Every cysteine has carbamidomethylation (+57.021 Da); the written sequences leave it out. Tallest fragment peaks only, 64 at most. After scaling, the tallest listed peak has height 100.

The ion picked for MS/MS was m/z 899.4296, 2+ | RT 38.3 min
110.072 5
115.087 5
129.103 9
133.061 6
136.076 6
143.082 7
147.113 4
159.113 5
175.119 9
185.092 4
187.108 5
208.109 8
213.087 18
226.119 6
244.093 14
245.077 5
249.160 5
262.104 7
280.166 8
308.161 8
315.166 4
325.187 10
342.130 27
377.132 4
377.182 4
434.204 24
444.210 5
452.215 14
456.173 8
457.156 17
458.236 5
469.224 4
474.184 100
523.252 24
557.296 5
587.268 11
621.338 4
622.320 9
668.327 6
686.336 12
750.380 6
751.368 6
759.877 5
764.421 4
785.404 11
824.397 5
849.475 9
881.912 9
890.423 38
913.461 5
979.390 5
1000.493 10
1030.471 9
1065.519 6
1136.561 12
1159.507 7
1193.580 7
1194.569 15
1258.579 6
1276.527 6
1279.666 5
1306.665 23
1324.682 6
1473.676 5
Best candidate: QPVSGAVEGKEELPDEN, almost certain, 99%
Molecular formula: C75H120N20O31
Error: +1.0 ppm
Intensity explained: 70%
Cleavages seen: 10 of 16
Fragment annotation:
- y1, 133.061
- y2, 262.104
- y3, 377.132
- y4, 474.184
- y5, 587.268
- y9, 1030.471
- y10, 1159.507
- y11, 1258.579
- y14, 1473.676
- b2, 226.119
- b3, 325.187
- b13, 1324.682
- y2-H2O, 244.093
- y2-NH3, 245.077
- y4-H2O, 456.173
- y4-NH3, 457.156
- b2-H2O, 208.109
- b3-NH3, 308.161
- b5-NH3, 452.215
- b6-NH3, 523.252
- b7-H2O, 621.338
- b7-NH3, 622.320
- b8-H2O, 750.380
- b8-NH3, 751.368
- b11-NH3, 1065.519
- b12-H2O, 1193.580
- b12-NH3, 1194.569
- b13-H2O, 1306.665
- b15-H2O++, 759.877
- b16-H2O++, 824.397
- precursor-H2O++, 890.423
- internal-VS-CO, 159.113
- internal-PD-CO, 185.092
- internal-VS, 187.108
- internal-PD, 213.087
- internal-EGK, 315.166
- internal-PDE, 342.130
- internal-EGKE, 444.210

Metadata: Organism: Homo sapiens. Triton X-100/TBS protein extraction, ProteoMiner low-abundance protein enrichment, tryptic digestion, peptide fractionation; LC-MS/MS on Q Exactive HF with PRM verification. Recorded for this sample: material: bladder tissue; method: LC-MS/MS, Q Exactive HF. Ion dissociation was performed by HCD.